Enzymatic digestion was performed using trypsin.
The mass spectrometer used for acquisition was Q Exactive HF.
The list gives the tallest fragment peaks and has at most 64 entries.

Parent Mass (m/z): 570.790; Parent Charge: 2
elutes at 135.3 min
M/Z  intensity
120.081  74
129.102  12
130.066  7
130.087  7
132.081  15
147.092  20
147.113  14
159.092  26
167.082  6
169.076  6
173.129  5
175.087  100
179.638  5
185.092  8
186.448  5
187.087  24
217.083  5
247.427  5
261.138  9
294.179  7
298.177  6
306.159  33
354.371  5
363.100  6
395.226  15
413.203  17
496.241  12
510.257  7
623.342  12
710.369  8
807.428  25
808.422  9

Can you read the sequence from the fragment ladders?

With a charge of 2+, the precursor at m/z 570.790 amounts to 1139.565 Da as a neutral molecule.

Start at 19.018 (water plus a proton) and follow the y series from the C-terminus:
y1 147.113: +128.095 = K
y2 294.179: +147.066 = F
y3 395.226: +101.047 = T
y4 510.257: +115.031 = D
y5 623.342: +113.085 = L/I
y6 710.369: +87.027 = S
y7 807.428: +97.059 = P
Going from the last y ion to the whole peptide (MH+): 333.14 = a gap (could be F + W, in either order)

What the steps support is [333.14]PSLDTFK; they leave the rest open. L is written for L/I.

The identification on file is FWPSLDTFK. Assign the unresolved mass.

333.14 Da is FW, whose residues add up to 333.148.
The whole peptide comes to 1139.565 Da, against 1139.565 measured.

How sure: high
Interpreted peaks: imm. F at 120.081, y1-18 at 129.102, y1-17 at 130.087, y1 at 147.113, imm. W at 159.092, int(PS-18) at 167.082, int(PS) at 185.092, int(DT) at 217.083, y2 at 294.179, int(PSL) at 298.177, a2 at 306.159, y3 at 395.226, b3-18 at 413.203, y4 at 510.257, y5 at 623.342, y6 at 710.369, y7 at 807.428